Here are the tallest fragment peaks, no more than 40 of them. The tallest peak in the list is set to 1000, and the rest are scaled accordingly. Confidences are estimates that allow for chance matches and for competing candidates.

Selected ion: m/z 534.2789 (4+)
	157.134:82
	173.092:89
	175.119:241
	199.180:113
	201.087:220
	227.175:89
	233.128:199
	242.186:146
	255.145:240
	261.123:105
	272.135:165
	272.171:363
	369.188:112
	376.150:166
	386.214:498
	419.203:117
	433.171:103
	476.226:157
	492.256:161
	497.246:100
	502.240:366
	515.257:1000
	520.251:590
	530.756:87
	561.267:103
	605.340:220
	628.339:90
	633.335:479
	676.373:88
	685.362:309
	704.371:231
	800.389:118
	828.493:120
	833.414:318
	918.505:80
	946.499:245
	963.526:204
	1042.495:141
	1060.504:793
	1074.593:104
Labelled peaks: 175.119: y_1 +R, 272.171: y_2 +P, 386.214: y_3 +N, 515.257: y_4 +E, 628.339: y_5 +L, 685.362: y_6 +G, 800.389: y_7 +D, 1060.504: y_9 +PY, 530.756: y_9(2+), 272.135: b_2 +RD, 419.203: b_3 +F, 520.251: b_4 +T, 633.335: b_5 +L, 704.371: b_6 +A, 833.414: b_7 +E, 946.499: b_8 +L, 1074.593: b_9 +K, 255.145: y_2-NH3, 369.188: y_3-NH3, 497.246: y_4-H2O, 1042.495: y_9-H2O, 502.240: b_4-H2O, 492.256: a_4, 605.340: a_5, 676.373: a_6, 918.505: a_8, 173.092: int. AE-CO, 201.087: int. AE, 233.128: int. PY-CO, 242.186: int. LK, 261.123: int. PY, 376.150: int. PYD, 433.171: int. PYDG
Peptide matches:
1. RDFTLAELKPYDGLENPR [confident, 99%]
Formula: C95H148N26O30 | Calculated mass: 2133.0855 Da | Precursor mass error: +0.5 ppm | Explained intensity: 91% | Cleavages seen: 15 of 17 | From protein: Membrane-associated progesterone receptor component 1 (pgrmc1, A0A8P4KEQ8) | Protein positions: 60-77 | Protein's organism: Dicentrarchus labrax | Neutral mass: 2133.086 Da

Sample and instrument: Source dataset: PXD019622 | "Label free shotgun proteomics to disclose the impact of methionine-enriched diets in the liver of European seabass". The sample derives from Dicentrarchus labrax. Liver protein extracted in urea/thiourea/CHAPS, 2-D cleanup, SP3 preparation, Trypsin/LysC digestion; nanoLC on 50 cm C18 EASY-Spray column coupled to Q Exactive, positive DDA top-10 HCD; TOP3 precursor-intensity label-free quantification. Recorded for this sample: material: liver; time: 85 days of feeding. For digestion, trypsin was used. Acquired on Q Exactive.